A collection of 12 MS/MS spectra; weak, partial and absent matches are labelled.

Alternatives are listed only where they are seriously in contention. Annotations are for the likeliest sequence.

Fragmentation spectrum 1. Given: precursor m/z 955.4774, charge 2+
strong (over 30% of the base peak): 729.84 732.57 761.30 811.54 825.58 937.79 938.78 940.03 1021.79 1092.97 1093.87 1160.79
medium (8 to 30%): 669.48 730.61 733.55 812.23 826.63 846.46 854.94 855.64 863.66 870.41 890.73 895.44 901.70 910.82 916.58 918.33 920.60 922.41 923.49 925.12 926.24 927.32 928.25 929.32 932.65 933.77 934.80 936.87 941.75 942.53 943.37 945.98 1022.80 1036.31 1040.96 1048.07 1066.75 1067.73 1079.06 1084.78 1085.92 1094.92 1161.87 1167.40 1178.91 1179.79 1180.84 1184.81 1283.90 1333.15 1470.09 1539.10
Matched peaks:
| m/z | ion |
|---|---|
| 732.57 | y6 |
| 733.55 | y6 isotope |
| 863.66 | y7 |
| 1021.79 | y9 |
| 1022.80 | y9 isotope |
| 1160.79 | b12-H2O |
| 1161.87 | b12-H2O isotope |
| 1178.91 | b12 |
| 1184.81 | y10 |
| 1283.90 | y11 |
| 1470.09 | y13 |
Match: AGVNVSVVYGTMPPEAYR, less likely, 35%

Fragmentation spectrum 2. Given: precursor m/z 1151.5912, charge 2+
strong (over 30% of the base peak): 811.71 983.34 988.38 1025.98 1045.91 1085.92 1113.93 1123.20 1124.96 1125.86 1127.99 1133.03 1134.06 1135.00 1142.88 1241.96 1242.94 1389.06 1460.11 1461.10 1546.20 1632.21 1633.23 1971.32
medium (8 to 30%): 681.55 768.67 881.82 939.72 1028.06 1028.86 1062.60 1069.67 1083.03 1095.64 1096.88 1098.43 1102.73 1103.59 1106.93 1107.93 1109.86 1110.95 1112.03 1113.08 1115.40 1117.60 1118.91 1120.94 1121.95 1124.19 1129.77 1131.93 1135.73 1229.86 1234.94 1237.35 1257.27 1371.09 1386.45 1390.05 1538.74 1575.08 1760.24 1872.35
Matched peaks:
| m/z | ion |
|---|---|
| 681.55 | y6 |
| 768.67 | y7 |
| 881.82 | y8 |
| 988.38 | y20(2+) |
| 1028.86 | y9 |
| 1045.91 | y21(2+) |
| 1085.92 | y10 |
| 1241.96 | y12 |
| 1242.94 | y12 isotope |
| 1371.09 | y13-H2O |
| 1389.06 | y13 |
| 1390.05 | y13 isotope |
| 1460.11 | y14 |
| 1461.10 | y14 isotope |
| 1575.08 | y15 |
| 1632.21 | y16 |
| 1633.23 | y16 isotope |
| 1760.24 | y18 |
| 1971.32 | b20 |
Match: LVDTNGAGDAFVGGFLSHLVQGK, almost certain, 99%
Theoretical neutral mass: 2301.1753 Da
Cleavages seen: 14 of 22
Order not shown by the fragments: L1-V2, T4-N5, G6-A7, V12-G13, H18-V20, Q21-K23

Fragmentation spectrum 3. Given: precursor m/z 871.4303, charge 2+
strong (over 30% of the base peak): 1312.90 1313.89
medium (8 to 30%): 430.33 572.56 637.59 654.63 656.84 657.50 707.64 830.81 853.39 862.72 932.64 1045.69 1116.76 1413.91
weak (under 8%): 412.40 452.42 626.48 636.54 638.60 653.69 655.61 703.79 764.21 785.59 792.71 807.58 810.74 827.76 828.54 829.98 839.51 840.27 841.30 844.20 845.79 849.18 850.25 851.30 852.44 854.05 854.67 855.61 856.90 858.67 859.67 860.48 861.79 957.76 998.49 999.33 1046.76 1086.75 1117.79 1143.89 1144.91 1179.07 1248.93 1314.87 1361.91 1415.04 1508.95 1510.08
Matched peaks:
| m/z | ion |
|---|---|
| 412.40 | b4-H2O |
| 430.33 | b4 |
| 452.42 | y4 |
| 626.48 | b6 |
| 656.84 | y12(2+) |
| 707.64 | y13(2+) |
| 764.21 | y14(2+) |
| 785.59 | y7 |
| 792.71 | b8-H2O |
| 810.74 | b8 |
| 862.72 | parent-H2O(2+) |
| 932.64 | y8 |
| 957.76 | b9 |
| 1045.69 | y9 |
| 1046.76 | y9 isotope |
| 1086.75 | b10 |
| 1116.76 | y10 |
| 1117.79 | y10 isotope |
| 1143.89 | b11 |
| 1144.91 | b11 isotope |
| 1312.90 | y12 |
| 1313.89 | y12 isotope |
| 1361.91 | b13 |
| 1413.91 | y13 |
| 1415.04 | y13 isotope |
Match: TNLTPVALM(ox)EGM(ox)AFSK, almost certain, 99%
Theoretical neutral mass: 1740.8426 Da
Cleavages seen: 11 of 15
Order not shown by the fragments: T1-N2, P5-V6, F14-K16

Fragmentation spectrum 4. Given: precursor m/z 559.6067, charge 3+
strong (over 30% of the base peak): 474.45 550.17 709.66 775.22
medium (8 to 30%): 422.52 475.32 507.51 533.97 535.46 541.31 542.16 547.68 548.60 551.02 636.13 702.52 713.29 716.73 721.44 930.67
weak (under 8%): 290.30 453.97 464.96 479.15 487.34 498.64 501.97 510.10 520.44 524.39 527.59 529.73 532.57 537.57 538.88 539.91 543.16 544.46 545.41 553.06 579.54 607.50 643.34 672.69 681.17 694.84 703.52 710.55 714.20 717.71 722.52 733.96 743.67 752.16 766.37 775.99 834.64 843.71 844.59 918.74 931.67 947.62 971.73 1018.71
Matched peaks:
| m/z | ion |
|---|---|
| 422.52 | b7(2+) |
| 636.13 | y11(2+) |
| 709.66 | y12(2+) |
| 721.44 | y6 |
| 722.52 | y6 isotope |
| 775.22 | y13(2+) |
Match: KMFIGEHINSTEDR, almost certain, 99%
Theoretical neutral mass: 1675.7988 Da
Cleavages seen: 5 of 13
Order not shown by the fragments: I4-H7, N9-R14

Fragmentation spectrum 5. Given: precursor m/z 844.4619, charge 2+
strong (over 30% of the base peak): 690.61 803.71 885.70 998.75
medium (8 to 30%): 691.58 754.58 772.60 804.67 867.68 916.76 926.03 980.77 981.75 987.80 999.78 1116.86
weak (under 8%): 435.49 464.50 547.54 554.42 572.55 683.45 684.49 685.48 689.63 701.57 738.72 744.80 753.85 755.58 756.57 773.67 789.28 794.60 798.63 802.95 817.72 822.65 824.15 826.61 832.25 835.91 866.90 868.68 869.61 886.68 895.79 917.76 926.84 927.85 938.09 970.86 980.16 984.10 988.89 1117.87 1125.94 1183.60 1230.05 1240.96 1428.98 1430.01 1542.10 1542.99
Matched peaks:
| m/z | ion |
|---|---|
| 464.50 | y4 |
| 554.42 | b5-H2O |
| 572.55 | b5 |
| 683.45 | b6-H2O |
| 684.49 | b6-H2O isotope |
| 690.61 | y6 |
| 691.58 | y6 isotope |
| 701.57 | b6 |
| 744.80 | y13(2+) |
| 754.58 | b7-H2O |
| 772.60 | b7 |
| 773.67 | b7 isotope |
| 803.71 | y7 |
| 804.67 | y7 isotope |
| 867.68 | b8-H2O |
| 885.70 | b8 |
| 886.68 | b8 isotope |
| 916.76 | y8 |
| 917.76 | y8 isotope |
| 980.77 | b9-H2O |
| 981.75 | b9-H2O isotope |
| 987.80 | y9 |
| 988.89 | y9 isotope |
| 998.75 | b9 |
| 999.78 | b9 isotope |
| 1116.86 | y10 |
| 1117.87 | y10 isotope |
| 1230.05 | y11 |
| 1428.98 | b13 |
| 1430.01 | b13 isotope |
| 1542.10 | b14 |
| 1542.99 | b14 isotope |
Match: SIEELEALLPEGFLK, almost certain, 99%
Theoretical neutral mass: 1686.9080 Da
Cleavages seen: 10 of 14
Protein's organism: Selaginella moellendorffii
Order not shown by the fragments: S1-I2, P10-E11, G12-F13

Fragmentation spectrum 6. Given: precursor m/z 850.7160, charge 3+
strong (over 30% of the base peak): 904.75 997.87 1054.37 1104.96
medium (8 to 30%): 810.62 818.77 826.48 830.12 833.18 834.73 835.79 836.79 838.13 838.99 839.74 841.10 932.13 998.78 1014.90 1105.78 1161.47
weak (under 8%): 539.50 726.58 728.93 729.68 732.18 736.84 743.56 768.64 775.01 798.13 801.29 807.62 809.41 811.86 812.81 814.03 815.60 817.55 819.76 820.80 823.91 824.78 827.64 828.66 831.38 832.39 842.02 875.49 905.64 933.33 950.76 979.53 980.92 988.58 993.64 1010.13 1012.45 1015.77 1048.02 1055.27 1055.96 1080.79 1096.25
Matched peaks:
| m/z | ion |
|---|---|
| 810.62 | y15(2+) |
| 826.48 | b7-H2O |
| 827.64 | b7-H2O isotope |
| 904.75 | y17(2+) |
| 997.87 | y18(2+) |
| 1054.37 | y19(2+) |
| 1104.96 | y20(2+) |
| 1161.47 | y21(2+) |
Match: DNLTLWTSDMQEEGAGEGKDEKP, highly likely, 90%
Theoretical neutral mass: 2549.1228 Da
Cleavages seen: 6 of 22
Protein's organism: Selaginella moellendorffii
Order not shown by the fragments: D1-N2, T7-S8, D9-P23

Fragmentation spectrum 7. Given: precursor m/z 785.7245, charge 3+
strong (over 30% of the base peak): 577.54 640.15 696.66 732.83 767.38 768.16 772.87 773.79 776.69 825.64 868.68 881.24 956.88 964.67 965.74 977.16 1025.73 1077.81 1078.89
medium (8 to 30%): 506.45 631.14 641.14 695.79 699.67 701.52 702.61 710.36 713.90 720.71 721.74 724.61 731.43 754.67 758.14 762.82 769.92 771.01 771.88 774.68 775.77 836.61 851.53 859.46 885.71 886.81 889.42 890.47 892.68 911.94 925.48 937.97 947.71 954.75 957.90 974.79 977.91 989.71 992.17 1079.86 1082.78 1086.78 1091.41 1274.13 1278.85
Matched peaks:
| m/z | ion |
|---|---|
| 506.45 | y4 |
| 577.54 | y5 |
| 640.15 | y12(2+) |
| 696.66 | y13(2+) |
| 701.52 | b13(2+) |
| 720.71 | b6 |
| 724.61 | y6 |
| 825.64 | y7 |
| 851.53 | b7 |
| 881.24 | b16-H2O(2+) |
| 947.71 | b8-NH3 or y17-H2O(2+) |
| 954.75 | y8 |
| 956.88 | y17(2+) |
| 964.67 | b8 |
| 965.74 | b8 isotope |
| 1025.73 | y9 |
| 1077.81 | b9 |
| 1082.78 | y10 |
| 1091.41 | b20(2+) |
| 1278.85 | y12 |
Match: LAMQEFMILPVGAETFAEAMR, almost certain, 99%
Theoretical neutral mass: 2354.1473 Da
Cleavages seen: 13 of 20
Order not shown by the fragments: L1-Q4, E5-F6, P10-V11, E18-M20

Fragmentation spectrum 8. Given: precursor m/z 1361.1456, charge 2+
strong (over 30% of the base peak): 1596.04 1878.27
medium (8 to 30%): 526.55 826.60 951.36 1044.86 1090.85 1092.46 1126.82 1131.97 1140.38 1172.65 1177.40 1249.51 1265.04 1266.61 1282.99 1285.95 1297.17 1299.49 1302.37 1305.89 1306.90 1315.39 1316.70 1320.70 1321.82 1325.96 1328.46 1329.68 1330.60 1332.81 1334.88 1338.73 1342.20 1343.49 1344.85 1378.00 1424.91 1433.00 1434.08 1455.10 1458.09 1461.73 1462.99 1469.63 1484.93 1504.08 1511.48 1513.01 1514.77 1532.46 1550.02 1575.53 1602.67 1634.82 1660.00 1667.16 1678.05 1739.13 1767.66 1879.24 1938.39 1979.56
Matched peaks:
| m/z | ion |
|---|---|
| 526.55 | y5 |
| 826.60 | b8-H2O |
| 1044.86 | y9 |
| 1090.85 | y19(2+) |
| 1126.82 | b11 |
| 1140.38 | y20(2+) |
| 1172.65 | y10 |
| 1285.95 | y11 |
| 1325.96 | y23(2+) |
| 1433.00 | y12 |
| 1434.08 | y12 isotope |
| 1550.02 | b14 |
| 1596.04 | y13 |
| 1660.00 | b15-H2O |
| 1667.16 | y14 |
| 1678.05 | b15 |
| 1878.27 | y16 |
| 1879.24 | y16 isotope |
Match: AEEIVSNTPNAYM(ox)LQQFENPANPK, highly likely, 90%
Theoretical neutral mass: 2720.2752 Da
Cleavages seen: 11 of 23
Protein's organism: Selaginella moellendorffii
Order not shown by the fragments: E2-I4, S6-T8, P9-N10, Q16-N19, P20-K24

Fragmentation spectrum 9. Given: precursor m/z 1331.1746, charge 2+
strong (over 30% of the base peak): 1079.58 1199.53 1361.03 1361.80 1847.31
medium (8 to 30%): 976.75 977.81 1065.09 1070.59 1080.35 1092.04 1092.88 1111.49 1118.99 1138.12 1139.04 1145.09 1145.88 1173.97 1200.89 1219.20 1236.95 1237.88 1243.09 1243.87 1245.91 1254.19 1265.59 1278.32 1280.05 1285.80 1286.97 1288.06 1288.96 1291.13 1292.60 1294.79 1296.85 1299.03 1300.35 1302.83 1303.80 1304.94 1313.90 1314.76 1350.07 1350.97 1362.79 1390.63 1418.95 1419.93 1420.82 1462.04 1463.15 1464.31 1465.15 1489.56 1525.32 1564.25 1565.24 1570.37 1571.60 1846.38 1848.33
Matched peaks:
| m/z | ion |
|---|---|
| 976.75 | y10 |
| 977.81 | y10 isotope |
| 1145.09 | y22(2+) |
| 1199.53 | b11 |
| 1236.95 | y12 |
| 1237.88 | y12 isotope |
| 1350.07 | y13 |
| 1350.97 | y13 isotope |
| 1463.15 | y14 |
| 1564.25 | y15 |
| 1565.24 | y15 isotope |
| 1846.38 | y18 |
Match: EMLMPVDPNATIIM(ox)LGTGTGIAPFR, highly likely, 90%
Theoretical neutral mass: 2660.3376 Da
Cleavages seen: 7 of 24
Order not shown by the fragments: E1-L3, M4-D7, P8-A10, M14-L15, G16-R25

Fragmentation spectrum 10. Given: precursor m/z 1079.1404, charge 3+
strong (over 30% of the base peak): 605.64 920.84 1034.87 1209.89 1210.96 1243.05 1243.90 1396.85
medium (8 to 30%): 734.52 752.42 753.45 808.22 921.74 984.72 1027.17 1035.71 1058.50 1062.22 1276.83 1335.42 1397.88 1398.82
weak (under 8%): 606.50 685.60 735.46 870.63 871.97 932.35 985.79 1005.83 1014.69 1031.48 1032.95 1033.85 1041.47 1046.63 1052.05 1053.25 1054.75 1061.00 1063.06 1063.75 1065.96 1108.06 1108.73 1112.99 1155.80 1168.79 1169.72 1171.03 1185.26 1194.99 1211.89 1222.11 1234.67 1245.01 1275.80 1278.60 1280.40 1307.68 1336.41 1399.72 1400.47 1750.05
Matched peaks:
| m/z | ion |
|---|---|
| 605.64 | y17(2+) |
| 685.60 | y9 |
| 734.52 | b8-H2O |
| 752.42 | b8 |
| 753.45 | b8 isotope |
| 808.22 | y22(2+) |
| 870.63 | y12 |
| 920.84 | y25(2+) |
| 984.72 | y14 |
| 985.79 | y14 isotope |
| 1034.87 | y27(2+) |
| 1168.79 | b12 |
| 1169.72 | b12 isotope |
| 1209.89 | y17 |
| 1210.96 | y17 isotope |
| 1243.05 | y31(2+) |
| 1335.42 | y34(2+) |
| 1396.85 | b14 |
| 1397.88 | b14 isotope |
| 1750.05 | b19 |
Match: M(ox)YQGAGGAPGDM(ox)PMPGAGAGGYPGAGGGGAGAGAGAGPK, highly likely, 85%
Theoretical neutral mass: 3234.3917 Da
Cleavages seen: 10 of 38
Protein's organism: Selaginella moellendorffii
Order not shown by the fragments: M1-A5, G6-A8, P9-M12, P13-M14, P15-A17, G18-A19, G20-Y22, P23-A25, G28-A30, G31-K39

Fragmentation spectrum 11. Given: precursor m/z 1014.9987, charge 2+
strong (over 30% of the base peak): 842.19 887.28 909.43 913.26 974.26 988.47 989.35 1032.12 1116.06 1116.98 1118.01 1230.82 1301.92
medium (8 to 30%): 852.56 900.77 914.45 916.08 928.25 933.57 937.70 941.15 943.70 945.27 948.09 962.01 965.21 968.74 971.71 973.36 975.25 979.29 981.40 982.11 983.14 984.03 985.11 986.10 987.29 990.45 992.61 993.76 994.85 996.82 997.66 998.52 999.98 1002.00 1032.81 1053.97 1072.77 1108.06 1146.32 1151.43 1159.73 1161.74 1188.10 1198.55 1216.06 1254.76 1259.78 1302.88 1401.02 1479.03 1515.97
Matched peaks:
| m/z | ion |
|---|---|
| 852.56 | y15(2+) or b9-H2O |
| 943.70 | y7 |
| 1072.77 | y8 |
| 1159.73 | y9 |
| 1230.82 | y10 |
| 1301.92 | y11 |
| 1302.88 | y11 isotope |
| 1401.02 | y12 |
| 1515.97 | y13 |
Match: VLIGMDVAASEFYNEKDK, highly likely, 90%
Theoretical neutral mass: 2027.9874 Da
Cleavages seen: 7 of 17
Order not shown by the fragments: V1-M5, F12-K18

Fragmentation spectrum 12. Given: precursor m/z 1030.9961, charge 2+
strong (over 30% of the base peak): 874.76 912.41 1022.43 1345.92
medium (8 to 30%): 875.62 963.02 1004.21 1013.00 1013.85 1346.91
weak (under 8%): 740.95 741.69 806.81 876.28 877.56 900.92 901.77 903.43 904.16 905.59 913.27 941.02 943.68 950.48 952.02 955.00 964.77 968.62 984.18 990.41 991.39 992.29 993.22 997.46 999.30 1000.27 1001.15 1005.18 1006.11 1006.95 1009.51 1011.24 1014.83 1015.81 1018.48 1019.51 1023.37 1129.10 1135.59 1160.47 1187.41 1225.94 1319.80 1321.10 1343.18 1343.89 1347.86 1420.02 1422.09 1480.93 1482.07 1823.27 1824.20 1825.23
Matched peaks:
| m/z | ion |
|---|---|
| 912.41 | y16(2+) |
Match: HTPGTFTNQLQNSFSEPR, highly likely, 85%
Theoretical neutral mass: 2059.9712 Da
Cleavages seen: 1 of 17
Protein's organism: Selaginella moellendorffii
Order not shown by the fragments: H1-T2, P3-R18

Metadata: Sample source (organism): Selaginella moellendorffii. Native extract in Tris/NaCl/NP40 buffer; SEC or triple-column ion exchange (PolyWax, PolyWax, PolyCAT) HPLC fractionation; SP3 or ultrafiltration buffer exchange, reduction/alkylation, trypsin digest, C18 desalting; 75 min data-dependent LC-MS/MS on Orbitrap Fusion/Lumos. The peptides result from digestion with trypsin. Instrument used: Orbitrap Fusion Lumos. Low-resolution MS/MS; allow 0.5 m/z on fragment masses.